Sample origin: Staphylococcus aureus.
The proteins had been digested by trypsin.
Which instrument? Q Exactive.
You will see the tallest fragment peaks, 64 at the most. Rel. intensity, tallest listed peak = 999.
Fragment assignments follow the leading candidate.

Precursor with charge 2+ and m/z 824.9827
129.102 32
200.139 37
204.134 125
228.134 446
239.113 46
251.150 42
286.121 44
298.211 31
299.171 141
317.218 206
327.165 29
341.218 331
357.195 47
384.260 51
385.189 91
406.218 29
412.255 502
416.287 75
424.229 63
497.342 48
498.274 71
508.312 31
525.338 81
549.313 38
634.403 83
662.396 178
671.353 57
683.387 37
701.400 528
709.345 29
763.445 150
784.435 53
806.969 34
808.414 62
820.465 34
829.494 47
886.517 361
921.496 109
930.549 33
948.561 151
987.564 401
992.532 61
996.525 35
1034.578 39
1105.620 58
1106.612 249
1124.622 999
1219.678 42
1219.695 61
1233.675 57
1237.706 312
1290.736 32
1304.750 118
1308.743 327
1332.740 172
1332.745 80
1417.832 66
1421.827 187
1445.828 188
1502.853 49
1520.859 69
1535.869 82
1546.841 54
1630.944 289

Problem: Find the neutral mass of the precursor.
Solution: Subtract 1.00728 from the m/z and multiply the result by 2: 1647.951 Da.

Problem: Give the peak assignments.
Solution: y2 (204.134) | y3 (317.218) | y4 (416.287) | y7 (701.400) | y8 (829.494) | y9 (886.517) | y10 (987.564) | y11 (1124.622) | y12 (1237.706) | y13 (1308.743) | y14 (1421.827) | y15 (1535.869) | b2 (228.134) | b3 (341.218) | b4 (412.255) | b5 (525.338) | b6 (662.396) | b7 (763.445) | b8 (820.465) | b9 (948.561) | b12 (1233.675) | b13 (1332.745) | b14 (1445.828) | b15 (1502.853) | y1-H2O (129.102) | y11-H2O (1106.612) | y12-H2O (1219.695) | y13-H2O (1290.736) | b5-NH3 (508.312) | b9-H2O (930.549) | a2 (200.139) | a4 (384.260) | a5 (497.342) | a6 (634.403) | a13 (1304.750) | a14 (1417.832) | HT internal (239.113) | IH internal (251.150) | PGM internal (286.121) | IAI internal (298.211) | NIA internal (299.171) | PGMV internal (385.189) | HTGK internal (424.229) | PGMVI internal (498.274)

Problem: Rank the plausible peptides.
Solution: INIAIHTGKPGMVIGK
Estimated probability: 99%

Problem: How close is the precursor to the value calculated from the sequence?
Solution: Theoretical m/z 824.9820; mass error +0.9 ppm.